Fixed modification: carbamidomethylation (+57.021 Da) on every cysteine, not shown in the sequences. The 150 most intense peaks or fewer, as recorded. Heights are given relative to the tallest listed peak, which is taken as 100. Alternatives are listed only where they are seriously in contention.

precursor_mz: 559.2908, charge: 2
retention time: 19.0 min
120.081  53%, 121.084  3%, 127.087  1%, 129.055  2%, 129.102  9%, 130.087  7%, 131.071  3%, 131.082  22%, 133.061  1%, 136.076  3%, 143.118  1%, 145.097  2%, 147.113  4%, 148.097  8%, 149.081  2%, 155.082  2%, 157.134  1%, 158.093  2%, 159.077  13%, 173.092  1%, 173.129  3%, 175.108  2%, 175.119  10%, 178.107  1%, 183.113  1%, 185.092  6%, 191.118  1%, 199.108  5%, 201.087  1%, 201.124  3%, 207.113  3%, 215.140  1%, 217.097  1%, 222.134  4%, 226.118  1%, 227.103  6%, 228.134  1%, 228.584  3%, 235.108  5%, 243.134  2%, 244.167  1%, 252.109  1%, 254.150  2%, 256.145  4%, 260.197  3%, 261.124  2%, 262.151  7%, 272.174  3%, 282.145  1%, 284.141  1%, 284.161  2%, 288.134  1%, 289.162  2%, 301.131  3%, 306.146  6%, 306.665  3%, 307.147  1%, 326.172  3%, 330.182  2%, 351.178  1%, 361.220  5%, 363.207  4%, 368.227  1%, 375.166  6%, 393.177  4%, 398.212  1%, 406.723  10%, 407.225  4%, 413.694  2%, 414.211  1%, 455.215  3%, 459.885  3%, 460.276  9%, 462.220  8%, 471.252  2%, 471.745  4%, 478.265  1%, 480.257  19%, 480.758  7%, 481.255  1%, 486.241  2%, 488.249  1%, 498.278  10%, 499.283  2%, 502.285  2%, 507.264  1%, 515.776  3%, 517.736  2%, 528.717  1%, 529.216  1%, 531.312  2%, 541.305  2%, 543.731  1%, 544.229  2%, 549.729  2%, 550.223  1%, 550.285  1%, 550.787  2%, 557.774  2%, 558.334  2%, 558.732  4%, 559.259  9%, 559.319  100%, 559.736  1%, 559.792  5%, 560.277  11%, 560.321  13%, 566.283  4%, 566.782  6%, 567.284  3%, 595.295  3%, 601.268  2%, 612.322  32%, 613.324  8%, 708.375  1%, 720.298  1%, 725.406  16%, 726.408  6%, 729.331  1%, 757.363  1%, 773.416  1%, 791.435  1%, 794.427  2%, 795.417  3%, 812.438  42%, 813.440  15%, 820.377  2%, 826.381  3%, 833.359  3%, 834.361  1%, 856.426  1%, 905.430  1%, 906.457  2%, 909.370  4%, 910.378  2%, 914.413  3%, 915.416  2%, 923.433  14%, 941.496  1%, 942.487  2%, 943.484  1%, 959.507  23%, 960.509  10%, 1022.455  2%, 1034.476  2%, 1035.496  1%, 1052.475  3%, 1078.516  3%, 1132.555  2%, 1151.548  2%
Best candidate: SAFSINHVSR
Match confidence: 99%
Modifications: none | Molecular formula: C48H76N16O15 | Mass error: -0.5 ppm | Bonds covered: 9 of 9 | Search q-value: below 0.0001 | Protein: SUN domain-containing protein 1 (SUN1, O94901) | Residues: 100-109 | Residues whose order the peaks leave open: none
Ions assigned: 175.119 y1, 262.151 y2, 361.220 y3, 498.278 y4, 612.322 y5, 306.665 y5^2+, 725.406 y6, 363.207 y6^2+, 812.438 y7, 406.723 y7^2+, 959.507 y8, 480.257 y8^2+, 515.776 y9^2+, 159.077 b2, 306.146 b3, 393.177 b4, 757.363 b7, 856.426 b8, 158.093 y1-17, 595.295 y5-17, 708.375 y6-17, 794.427 y7-18, 795.417 y7-17, 398.212 y7-17^2+, 941.496 y8-18, 942.487 y8-17, 471.252 y8-18^2+, 471.745 y8-17^2+, 507.264 y9-17^2+, 288.134 b3-18, 375.166 b4-18, 488.249 b5-18, 131.082 a2, 550.285 p-18^2+, 173.129 internal-SI-28, 183.113 internal-SI-18, 201.124 internal-SI, 207.113 internal-FS-28, 217.097 internal-FS-18, 228.134 internal-IN, 235.108 internal-FS, 252.109 internal-NH, 351.178 internal-NHV, 120.081 imm F, 121.084 imm F isotope, 307.147 b3 isotope, 407.225 y7^2+ isotope, 480.758 y8^2+ isotope, 481.255 y8^2+ 2nd isotope, 499.283 y4 isotope, 613.324 y5 isotope, 726.408 y6 isotope, 813.440 y7 isotope, 943.484 y8-17 isotope, 960.509 y8 isotope
Probable co-eluting peptide: TTVPEVEPPQDSHSR [z=3] - 486.241 y4, 601.268 y5, 729.331 y6, 826.381 y7, 923.433 y8, 1052.475 y9, 1151.548 y10

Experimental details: The sample comes from Homo sapiens. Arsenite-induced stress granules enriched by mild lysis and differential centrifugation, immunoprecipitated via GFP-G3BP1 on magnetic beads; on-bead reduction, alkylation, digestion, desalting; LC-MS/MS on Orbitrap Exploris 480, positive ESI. Experimental condition: material: stress granule immunoprecipitate; genotype: FUS P525L; treatment: anti-GFP pull-down (GFP-G3BP1); stress: sodium arsenite 0.5 mM. For digestion, trypsin was used. Instrument and fragmentation method: Orbitrap Exploris 480, HCD.